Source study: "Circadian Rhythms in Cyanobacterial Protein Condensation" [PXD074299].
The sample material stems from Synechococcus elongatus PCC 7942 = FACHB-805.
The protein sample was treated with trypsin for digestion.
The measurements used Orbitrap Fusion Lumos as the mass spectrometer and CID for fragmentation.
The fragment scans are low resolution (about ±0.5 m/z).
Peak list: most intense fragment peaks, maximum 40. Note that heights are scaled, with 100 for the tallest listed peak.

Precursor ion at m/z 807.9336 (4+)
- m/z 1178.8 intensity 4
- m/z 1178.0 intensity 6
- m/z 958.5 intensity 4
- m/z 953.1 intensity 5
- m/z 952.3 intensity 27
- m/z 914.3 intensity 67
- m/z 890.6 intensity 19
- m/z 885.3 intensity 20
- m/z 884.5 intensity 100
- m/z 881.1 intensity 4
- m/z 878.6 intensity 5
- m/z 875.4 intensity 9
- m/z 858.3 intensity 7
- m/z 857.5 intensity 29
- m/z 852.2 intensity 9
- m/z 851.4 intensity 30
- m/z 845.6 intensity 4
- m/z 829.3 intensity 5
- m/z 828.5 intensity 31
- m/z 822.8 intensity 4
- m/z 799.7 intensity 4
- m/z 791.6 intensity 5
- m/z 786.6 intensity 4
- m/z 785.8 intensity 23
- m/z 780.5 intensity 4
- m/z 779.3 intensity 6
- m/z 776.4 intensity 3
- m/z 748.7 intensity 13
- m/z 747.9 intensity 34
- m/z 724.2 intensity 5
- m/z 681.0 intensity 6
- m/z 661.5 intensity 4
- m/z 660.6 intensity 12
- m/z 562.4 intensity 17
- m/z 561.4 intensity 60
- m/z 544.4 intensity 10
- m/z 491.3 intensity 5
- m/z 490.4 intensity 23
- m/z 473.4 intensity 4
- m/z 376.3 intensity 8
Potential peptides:
1. (+229.16)-QALVDHGHQVELANNGQEALQSVANK(+229.16) - very likely, 90%
Chemical formula: C132[13C]8H228N40[15N]2O45 | Calculated monoisotopic mass: 3227.7053 Da | Explained intensity: 62% | Cleavages seen: 7 of 25 | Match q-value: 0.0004 | Neutral mass: 3227.705 Da
Ions assigned: 376.3 [y1 +K(+229.16)]; 490.4 [y2 +N]; 561.4 [y3 +A]; 660.6 [y4 +V]; 747.9 [b19^3]; 1178.0 [b20^2 +L]; 785.8 [b20^3]; 828.5 [b21^3 +Q]; 473.4 [y2-NH3]; 544.4 [b8^2 or y3-NH3]; 857.5 [b22^3 or y6-H2O]; 875.4 [y6 or b6-H2O]; 884.5 [y15-H2O^2 or b23-H2O^3]; 890.6 [b23^3 or y23-H2O^3]; 491.3 [y2 iso1]; 562.4 [y3 iso1]; 661.5 [y4 iso1]